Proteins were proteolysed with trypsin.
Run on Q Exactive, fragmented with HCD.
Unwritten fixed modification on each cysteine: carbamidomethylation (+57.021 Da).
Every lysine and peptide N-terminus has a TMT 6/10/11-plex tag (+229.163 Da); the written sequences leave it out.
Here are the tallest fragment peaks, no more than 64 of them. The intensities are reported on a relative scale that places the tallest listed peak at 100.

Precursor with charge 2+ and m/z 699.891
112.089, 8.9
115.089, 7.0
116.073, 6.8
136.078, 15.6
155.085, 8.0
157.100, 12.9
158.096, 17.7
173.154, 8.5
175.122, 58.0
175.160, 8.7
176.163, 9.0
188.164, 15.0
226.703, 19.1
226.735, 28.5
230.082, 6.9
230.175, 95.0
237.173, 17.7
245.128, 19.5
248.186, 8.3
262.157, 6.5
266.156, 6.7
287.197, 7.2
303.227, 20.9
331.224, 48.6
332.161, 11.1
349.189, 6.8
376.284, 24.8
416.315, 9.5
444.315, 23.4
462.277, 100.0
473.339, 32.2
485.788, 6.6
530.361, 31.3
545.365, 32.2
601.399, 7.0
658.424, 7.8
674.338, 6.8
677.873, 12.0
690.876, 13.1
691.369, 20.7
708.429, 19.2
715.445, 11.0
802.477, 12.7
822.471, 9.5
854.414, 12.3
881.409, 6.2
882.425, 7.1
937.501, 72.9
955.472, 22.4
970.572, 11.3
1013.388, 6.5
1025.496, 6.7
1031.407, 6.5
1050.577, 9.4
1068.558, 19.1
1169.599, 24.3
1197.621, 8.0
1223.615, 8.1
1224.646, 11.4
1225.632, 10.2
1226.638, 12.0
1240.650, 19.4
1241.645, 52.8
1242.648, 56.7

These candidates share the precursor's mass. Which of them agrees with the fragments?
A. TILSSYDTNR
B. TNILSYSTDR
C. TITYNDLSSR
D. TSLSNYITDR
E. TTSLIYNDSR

TITYNDLSSR, choice C.

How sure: 99%
Fragment assignments:
462.28,y4
230.18,cleaved tag
937.50,b6
175.12,y1
331.22,b1
545.37,b3
444.32,b2
955.47,y8
303.23,a1
691.37,parent-NH3 2+
245.13,y2-NH3
708.43,b4
1068.56,y9
158.10,y1-NH3
136.08,immonium Y
690.88,parent-H2O 2+
854.41,y7
1226.64,b9 2nd isotope
1224.65,b9
332.16,y3-NH3
1225.63,b9 isotope
822.47,b5
416.32,a2
1050.58,b7
112.09,immonium R-NH3
230.08,internal ND
349.19,y3
262.16,y2